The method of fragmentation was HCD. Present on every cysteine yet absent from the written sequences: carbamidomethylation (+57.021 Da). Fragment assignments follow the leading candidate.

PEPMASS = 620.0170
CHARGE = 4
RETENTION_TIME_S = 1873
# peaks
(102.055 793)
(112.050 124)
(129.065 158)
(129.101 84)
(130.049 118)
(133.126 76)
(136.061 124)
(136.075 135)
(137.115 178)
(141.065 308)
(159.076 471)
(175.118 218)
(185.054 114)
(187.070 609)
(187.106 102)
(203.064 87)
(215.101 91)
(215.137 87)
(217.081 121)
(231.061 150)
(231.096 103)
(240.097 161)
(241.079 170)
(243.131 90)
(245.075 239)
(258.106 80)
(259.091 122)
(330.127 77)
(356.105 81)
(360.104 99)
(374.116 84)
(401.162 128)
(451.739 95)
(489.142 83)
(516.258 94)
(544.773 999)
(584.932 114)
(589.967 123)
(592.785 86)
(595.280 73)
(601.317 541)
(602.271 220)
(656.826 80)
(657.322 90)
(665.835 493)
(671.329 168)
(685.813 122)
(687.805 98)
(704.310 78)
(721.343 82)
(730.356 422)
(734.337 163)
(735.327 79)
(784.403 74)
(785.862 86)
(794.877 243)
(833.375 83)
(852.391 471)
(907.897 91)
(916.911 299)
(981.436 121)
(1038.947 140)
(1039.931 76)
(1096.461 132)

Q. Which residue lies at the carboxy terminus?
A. Arginine (R).

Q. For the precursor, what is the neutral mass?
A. The value is 2476.039 Da, the product of (m/z − 1.00728) and 4.

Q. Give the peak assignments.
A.
175.118	y1
451.739	y7++
516.258	y8++
544.773	y9++
601.317	y10++
665.835	y11++
730.356	y12++
794.877	y13++
852.391	y14++
916.911	y15++
981.436	y16++
1038.947	y17++
1096.461	y18++
187.070	b2
401.162	b4
656.826	y11-H2O++
657.322	y11-NH3++
721.343	y12-H2O++
907.897	y15-H2O++
159.076	a2
187.106	int(VD-CO)
203.064	int(DD-CO)
215.101	int(VD)
215.137	int(EL-CO)
217.081	int(DE-CO)
231.061	int(DD)
231.096	int(EE-CO)
241.079	int(EE-H2O)
243.131	int(EL)
245.075	int(DE)
259.091	int(EE)
330.127	int(VDD)
356.105	int(DEE-H2O)
360.104	int(DDE)
374.116	int(DEE)
489.142	int(DDEE)
102.055	immonium E

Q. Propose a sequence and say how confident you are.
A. GEVDDEEDEEELGEEERGQKR
Match confidence: 99%

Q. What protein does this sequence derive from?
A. Acidic leucine-rich nuclear phosphoprotein 32 family member A (ANP32A, P39687), residues 217 to 237.